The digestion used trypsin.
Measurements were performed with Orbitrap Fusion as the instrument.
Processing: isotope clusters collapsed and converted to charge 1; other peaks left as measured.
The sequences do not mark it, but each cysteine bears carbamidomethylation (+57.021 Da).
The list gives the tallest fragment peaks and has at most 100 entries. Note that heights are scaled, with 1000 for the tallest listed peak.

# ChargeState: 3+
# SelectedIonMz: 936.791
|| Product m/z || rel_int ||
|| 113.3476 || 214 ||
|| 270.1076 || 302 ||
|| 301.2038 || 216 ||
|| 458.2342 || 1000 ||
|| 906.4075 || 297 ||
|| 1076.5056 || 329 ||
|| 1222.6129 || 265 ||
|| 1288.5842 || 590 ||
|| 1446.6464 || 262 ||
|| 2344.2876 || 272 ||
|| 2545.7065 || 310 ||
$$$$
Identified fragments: 458.23 is y4; 1288.58 is y11; 1076.51 is y9; 270.11 is b3; 906.41 is y7; 1446.65 is y13
Best hit: GPDGKPLNQDNILASPDGLWFDPEGR
Certainty: 0.60
Alternative assignments: other (confidence 0.40)
Observed mass: 2807.351 Da